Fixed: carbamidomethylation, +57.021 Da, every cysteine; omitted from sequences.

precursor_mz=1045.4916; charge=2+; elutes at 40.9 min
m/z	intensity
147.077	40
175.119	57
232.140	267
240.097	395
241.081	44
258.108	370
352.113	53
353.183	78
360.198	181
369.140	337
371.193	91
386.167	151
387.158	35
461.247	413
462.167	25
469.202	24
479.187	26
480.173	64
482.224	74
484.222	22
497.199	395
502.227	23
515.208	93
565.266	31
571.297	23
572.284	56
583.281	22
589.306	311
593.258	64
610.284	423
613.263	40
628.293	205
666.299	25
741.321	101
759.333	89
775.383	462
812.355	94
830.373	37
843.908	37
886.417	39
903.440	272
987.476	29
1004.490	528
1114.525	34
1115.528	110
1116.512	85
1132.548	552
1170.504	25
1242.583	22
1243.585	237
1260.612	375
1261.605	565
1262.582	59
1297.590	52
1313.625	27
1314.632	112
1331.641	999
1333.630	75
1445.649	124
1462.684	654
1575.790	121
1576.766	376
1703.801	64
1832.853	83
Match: EQEQLMAQQTQWQTQGR
Assignment confidence: secure
Organism: Sordaria macrospora
Fragment ions:
147.077	40	unassigned
175.119	57	y1
232.140	267	y2
240.097	395	b2-H2O
241.081	44	b2-NH3
258.108	370	b2
352.113	53	unassigned
353.183	78	internal EQL-H2O
360.198	181	y3
369.140	337	b3-H2O
371.193	91	internal EQL
386.167	151	internal QEQ
387.158	35	unassigned
461.247	413	y4
462.167	25	unassigned
469.202	24	unassigned
479.187	26	unassigned
480.173	64	unassigned
482.224	74	unassigned
484.222	22	unassigned
497.199	395	b4-H2O
502.227	23	unassigned
515.208	93	b4
565.266	31	unassigned
571.297	23	y5-H2O
572.284	56	y5-NH3
583.281	22	unassigned
589.306	311	y5
593.258	64	unassigned
610.284	423	b5-H2O
613.263	40	unassigned
628.293	205	b5
666.299	25	unassigned
741.321	101	b6-H2O
759.333	89	b6
775.383	462	y6
812.355	94	b7-H2O
830.373	37	b7
843.908	37	y14-NH3²⁺
886.417	39	y7-NH3
903.440	272	y7
987.476	29	unassigned
1004.490	528	y8
1114.525	34	unassigned
1115.528	110	y9-NH3
1116.512	85	unassigned
1132.548	552	y9
1170.504	25	b10-NH3
1242.583	22	unassigned
1243.585	237	y10-NH3
1260.612	375	y10
1261.605	565	y10+i
1262.582	59	unassigned
1297.590	52	b11-H2O
1313.625	27	y11-H2O
1314.632	112	unassigned
1331.641	999	y11
1333.630	75	unassigned
1445.649	124	y12-NH3
1462.684	654	y12
1575.790	121	unassigned
1576.766	376	unassigned
1703.801	64	unassigned
1832.853	83	y15

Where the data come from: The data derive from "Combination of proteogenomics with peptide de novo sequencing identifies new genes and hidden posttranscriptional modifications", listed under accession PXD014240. Taxon: Sordaria macrospora. The sample: strain: R19027 (wild type); genotype: wild type; genome: PRJNA391581; material: mycelium; time: 7 days; medium: BMM liquid medium; method: trypsin digestion, pH 8. The enzyme used for digestion was trypsin.